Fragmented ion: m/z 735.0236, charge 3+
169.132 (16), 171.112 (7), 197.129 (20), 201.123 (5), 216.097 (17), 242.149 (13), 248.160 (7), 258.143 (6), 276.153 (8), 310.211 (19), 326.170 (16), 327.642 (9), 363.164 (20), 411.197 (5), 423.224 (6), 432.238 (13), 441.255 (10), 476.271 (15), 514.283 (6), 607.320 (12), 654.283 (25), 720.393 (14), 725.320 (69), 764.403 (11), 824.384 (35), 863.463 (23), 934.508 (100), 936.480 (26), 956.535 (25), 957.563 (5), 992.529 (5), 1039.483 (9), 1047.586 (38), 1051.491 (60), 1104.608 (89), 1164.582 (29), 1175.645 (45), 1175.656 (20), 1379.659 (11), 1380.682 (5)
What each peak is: {"y2": 248.160, "internal AVS": 258.143, "b6²⁺": 327.642, "b7²⁺": 363.164, "b4": 411.197, "y4": 476.271, "y5": 607.320, "b6": 654.283, "y6": 720.393, "b7": 725.320, "b8": 824.384, "y8": 936.480, "b10": 1039.483, "y9": 1051.491, "y10": 1164.582, "y12": 1379.659}
Peptide call: HSSVQDAVSQLDSELMDITK (confidence 99%)
Calculated mass: 2202.0474 Da
Mass error: +0.7 ppm
Organism: Homo sapiens
Neutral mass: 2202.049 Da
Peptide ends: one end was not made by the enzyme
Residues the ladder does not order: H1-V4, Q5-D6, S9-Q10, S13-E14, D17-I18, T19-K20

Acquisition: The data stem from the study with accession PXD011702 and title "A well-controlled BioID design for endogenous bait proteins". Taxon: Homo sapiens. Sample details: strain: HCT116; material: cells; treatment: doxorubicin and biotin; dose: doxorubicin 1 µM; biotin 50 µM; time: 24 h; medium: McCoy's 5A with dialyzed FBS; extract: streptavidin enrichment of biotinylated proteins. Proteins were subjected to digestion with trypsin. Data were collected on Q Exactive. Processing: isotope clusters collapsed and converted to charge 1; other peaks left as measured.